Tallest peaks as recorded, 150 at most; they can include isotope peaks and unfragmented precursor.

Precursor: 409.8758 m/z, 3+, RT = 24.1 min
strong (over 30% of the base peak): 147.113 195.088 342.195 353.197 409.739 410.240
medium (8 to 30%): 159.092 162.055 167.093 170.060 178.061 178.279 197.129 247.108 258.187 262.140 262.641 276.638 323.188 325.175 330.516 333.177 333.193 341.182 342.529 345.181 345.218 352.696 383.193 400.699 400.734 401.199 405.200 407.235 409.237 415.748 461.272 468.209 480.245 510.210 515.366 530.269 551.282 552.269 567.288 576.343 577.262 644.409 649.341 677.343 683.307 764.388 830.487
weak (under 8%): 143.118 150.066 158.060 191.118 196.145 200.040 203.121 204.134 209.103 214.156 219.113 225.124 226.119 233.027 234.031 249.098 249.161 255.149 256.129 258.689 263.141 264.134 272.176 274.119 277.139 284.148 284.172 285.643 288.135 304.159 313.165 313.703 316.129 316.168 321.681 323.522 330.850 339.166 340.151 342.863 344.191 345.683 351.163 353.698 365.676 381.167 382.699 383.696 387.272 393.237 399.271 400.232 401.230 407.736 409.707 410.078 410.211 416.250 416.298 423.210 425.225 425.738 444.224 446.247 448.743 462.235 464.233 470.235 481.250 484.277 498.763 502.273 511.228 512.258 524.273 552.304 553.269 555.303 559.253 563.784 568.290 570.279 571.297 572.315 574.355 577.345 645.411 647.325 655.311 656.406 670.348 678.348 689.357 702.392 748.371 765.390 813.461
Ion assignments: y1 +K 147.113; y2 +D 262.140; y3 +A 333.177; y3²⁺ 167.093; y4 +F 480.245; y5 +A 551.282; y10²⁺ 563.784; b5 530.269; b6 +F 677.343; b7 +A 748.371; y4-H2O 462.235; b4-H2O 425.225; b5-H2O 512.258; a5 502.273; a6 649.341; y2 M+1 263.141; y4 M+1 481.250; b6 M+1 678.348
First choice: TQRGSFAFADK
Estimated probability: 0.99
Molecular formula: C54H82N16O17; Precursor error: +1.0 ppm; Intensity explained: 14%; Backbone bonds with an ion: 7 of 10; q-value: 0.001; Protein's organism: Homo sapiens; Precursor neutral mass: 1226.606 Da

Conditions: Organisms in this study: Homo sapiens and Mus musculus. Experimental condition: genotype: JMJD5 catalytically dead mutant. Peptides were generated by digestion with trypsin. The peptide ions were fragmented by HCD; the mass spectrometer was Orbitrap Fusion Lumos.